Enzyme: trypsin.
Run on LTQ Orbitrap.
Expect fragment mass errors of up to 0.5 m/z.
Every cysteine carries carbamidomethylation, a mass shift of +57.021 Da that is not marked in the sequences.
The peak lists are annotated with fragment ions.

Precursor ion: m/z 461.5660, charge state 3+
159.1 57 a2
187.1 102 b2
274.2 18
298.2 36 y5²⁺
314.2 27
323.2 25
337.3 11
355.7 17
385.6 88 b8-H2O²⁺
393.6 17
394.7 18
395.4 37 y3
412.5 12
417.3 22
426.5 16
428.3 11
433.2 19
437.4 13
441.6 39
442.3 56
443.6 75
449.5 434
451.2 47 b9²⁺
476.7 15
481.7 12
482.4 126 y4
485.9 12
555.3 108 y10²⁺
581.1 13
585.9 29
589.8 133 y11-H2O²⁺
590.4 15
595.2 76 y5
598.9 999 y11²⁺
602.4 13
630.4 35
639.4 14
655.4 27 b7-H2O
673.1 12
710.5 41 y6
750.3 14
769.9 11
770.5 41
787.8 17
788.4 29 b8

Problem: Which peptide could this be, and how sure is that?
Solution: DASGKDVDLSTFK
Certainty: 99%

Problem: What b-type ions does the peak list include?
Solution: b2, b8 and b9.

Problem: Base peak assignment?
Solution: It is y11²⁺ at m/z 598.9: the last 11 residues (SGKDVDLSTFK), charge 2+.

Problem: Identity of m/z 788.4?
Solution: The ion at m/z 788.4 is b8, corresponding to the first 8 residues (DASGKDVD), charge 1+.

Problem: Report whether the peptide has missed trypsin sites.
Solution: The count is 1, after K5.